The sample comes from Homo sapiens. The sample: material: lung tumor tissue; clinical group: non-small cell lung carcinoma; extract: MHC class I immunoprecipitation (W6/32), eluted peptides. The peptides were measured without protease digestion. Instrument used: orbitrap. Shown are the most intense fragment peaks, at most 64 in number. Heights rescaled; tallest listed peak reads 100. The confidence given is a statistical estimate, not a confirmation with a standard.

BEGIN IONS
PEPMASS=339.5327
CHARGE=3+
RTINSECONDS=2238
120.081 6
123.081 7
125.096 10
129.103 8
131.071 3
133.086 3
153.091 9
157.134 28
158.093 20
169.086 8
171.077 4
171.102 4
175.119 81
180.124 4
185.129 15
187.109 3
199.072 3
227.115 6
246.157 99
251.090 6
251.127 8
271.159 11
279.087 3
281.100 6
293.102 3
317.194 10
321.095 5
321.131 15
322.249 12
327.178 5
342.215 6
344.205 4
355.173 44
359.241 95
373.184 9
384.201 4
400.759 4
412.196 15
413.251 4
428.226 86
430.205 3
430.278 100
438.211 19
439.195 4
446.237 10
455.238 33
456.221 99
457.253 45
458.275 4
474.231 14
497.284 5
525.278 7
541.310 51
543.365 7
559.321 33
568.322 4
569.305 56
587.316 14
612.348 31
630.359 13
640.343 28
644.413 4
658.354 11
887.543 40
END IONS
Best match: ESRTLAIAR [very strong, 99%]
PTMs: none
Monoisotopic mass: 1015.5774 Da
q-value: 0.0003
From protein: Perilipin-2 (PLIN2, Q99541)
Residues: 307-315
Taxon: Homo sapiens
Observed mass: 1015.576 Da
Assigned peaks: 430.278 (y4), 246.157 (y2), 456.221 (b4-H2O), 359.241 (y3), 175.119 (y1), 569.305 (b5-H2O), 355.173 (b3-H2O), 887.543 (y8), 559.321 (a5), 640.343 (b6-H2O), 157.134 (int. LA-CO), 158.093 (y1-NH3), 185.129 (int. LA), 587.316 (b5), 474.231 (b4), 630.359 (a6), 658.354 (b6), 446.237 (a4), 373.184 (b3), 543.365 (y5), 342.215 (y3-NH3), 400.759 (y7²⁺), 180.124 (y3²⁺), 644.413 (y6), 458.275 (int. SRTL), 413.251 (y4-NH3), 199.072 (b2-H2O)